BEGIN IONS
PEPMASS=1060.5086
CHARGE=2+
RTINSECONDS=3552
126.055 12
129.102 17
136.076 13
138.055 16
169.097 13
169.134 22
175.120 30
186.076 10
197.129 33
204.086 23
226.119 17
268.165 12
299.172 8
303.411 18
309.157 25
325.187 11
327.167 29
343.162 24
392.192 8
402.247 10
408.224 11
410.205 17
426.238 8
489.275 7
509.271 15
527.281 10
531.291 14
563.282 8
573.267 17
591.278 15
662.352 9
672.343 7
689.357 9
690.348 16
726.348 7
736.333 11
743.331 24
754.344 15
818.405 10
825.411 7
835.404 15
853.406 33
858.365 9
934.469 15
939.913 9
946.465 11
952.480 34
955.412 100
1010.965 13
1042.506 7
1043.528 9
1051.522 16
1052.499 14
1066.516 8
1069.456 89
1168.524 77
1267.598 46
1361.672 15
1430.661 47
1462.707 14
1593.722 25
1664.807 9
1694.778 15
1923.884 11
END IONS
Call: VPAGTTYYVVNPDN(-nh3)DENLR, uncertain, 40%
Observed mass: 2119.003 Da
Identified fragments: 175.120 y1, 402.247 y3, 531.291 y4, 743.331 y6, 858.365 y7, 955.412 y8, 1069.456 y9, 1168.524 y10, 1267.598 y11, 1430.661 y12, 1593.722 y13, 1694.778 y14, 1923.884 y17, 1010.965 y18²⁺, 197.129 b2, 268.165 b3, 325.187 b4, 426.238 b5, 527.281 b6, 690.348 b7, 853.406 b8, 952.480 b9, 408.224 b5-H2O, 509.271 b6-H2O, 672.343 b7-H2O, 835.404 b8-H2O, 934.469 b9-H2O, 169.134 a2, 662.352 a7, 825.411 a8, 169.097 int PA, 226.119 int PAG, 327.167 int PAGT, 591.278 int PAGTTY, 136.076 imm Y

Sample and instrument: The digest was prepared with trypsin. Fragment ions were generated by HCD.